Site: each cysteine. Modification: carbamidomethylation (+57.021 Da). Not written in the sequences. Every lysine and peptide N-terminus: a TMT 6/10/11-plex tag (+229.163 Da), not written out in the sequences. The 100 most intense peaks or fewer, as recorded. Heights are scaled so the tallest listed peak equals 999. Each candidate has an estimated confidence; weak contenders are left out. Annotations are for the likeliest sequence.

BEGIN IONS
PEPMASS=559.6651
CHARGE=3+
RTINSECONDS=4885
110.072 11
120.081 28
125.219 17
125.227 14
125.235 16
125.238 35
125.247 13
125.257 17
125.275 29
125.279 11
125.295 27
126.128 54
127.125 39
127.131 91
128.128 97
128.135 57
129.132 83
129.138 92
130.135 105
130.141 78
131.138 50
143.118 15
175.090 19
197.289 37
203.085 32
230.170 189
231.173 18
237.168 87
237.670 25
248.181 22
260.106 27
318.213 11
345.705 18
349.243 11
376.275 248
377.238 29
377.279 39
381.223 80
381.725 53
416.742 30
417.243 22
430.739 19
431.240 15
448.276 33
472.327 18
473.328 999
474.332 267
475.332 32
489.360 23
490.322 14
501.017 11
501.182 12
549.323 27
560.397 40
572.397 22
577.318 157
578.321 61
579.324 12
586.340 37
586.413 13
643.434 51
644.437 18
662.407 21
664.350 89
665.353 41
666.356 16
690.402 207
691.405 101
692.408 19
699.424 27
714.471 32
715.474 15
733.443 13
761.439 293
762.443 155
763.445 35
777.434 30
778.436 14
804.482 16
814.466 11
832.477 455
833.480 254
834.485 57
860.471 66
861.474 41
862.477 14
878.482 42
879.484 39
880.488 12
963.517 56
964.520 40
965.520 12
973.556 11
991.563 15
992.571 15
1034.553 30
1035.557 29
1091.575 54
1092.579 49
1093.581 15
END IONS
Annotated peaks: 376.28 [y1 +K], 473.33 [y2 +P], 237.17 [y2++], 586.41 [y3 +I], 643.43 [y4 +G], 714.47 [y5 +A], 377.24 [b1 +F], 448.28 [b2 +A], 577.32 [b3 +E], 690.40 [b4 +L], 761.44 [b5 +A], 832.48 [b6 +A], 963.52 [b7 +M], 1034.55 [b8 +A], 1091.58 [b9 +G], 814.47 [b6-H2O], 349.24 [a1], 549.32 [a3], 662.41 [a4], 733.44 [a5], 804.48 [a6], 175.09 [internal AM-CO], 203.09 [internal AM], 260.11 [internal MAG], 120.08 [F immonium], 230.17 [cleaved tag], 126.13 [reporter ion], 127.13 [reporter ion], 127.13 [reporter ion], 128.13 [reporter ion], 128.14 [reporter ion], 129.13 [reporter ion], 129.14 [reporter ion], 130.14 [reporter ion], 130.14 [reporter ion], 131.14 [reporter ion], 231.17 [cleaved tag isotope], 237.67 [y2++ isotope], 377.28 [y1 isotope], 474.33 [y2 isotope], 475.33 [y2 2nd isotope], 578.32 [b3 isotope], 579.32 [b3 2nd isotope], 644.44 [y4 isotope], 691.41 [b4 isotope], 692.41 [b4 2nd isotope], 715.47 [y5 isotope], 762.44 [b5 isotope], 763.45 [b5 2nd isotope], 833.48 [b6 isotope], 834.49 [b6 2nd isotope], 964.52 [b7 isotope], 965.52 [b7 2nd isotope], 1035.56 [b8 isotope], 1092.58 [b9 isotope], 1093.58 [b9 2nd isotope]
Potential peptides:
* FAELAAMAGIPK [confident, 99%]
PTMs: only the fixed ones | Monoisotopic mass: 1675.9737 Da | Error: -0.1 ppm | Backbone bonds with an ion: 11 of 11 | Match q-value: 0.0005 | Taxon: Gadus morhua | Measured neutral mass: 1675.973 Da

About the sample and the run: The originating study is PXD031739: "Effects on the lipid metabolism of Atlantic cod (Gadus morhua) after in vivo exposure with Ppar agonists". The biological source of the sample is Gadus morhua. Juvenile male Atlantic cod were injected with the Ppar agonists WY-14,643 or GW501516 at low and high dose, or with solvent control. Liver proteomics with TMT 10-plex labelling was used to study effects on lipid metabolism. The sample: material: liver. Proteolysis was carried out with trypsin. Instrument: Q Exactive (fragmentation by HCD).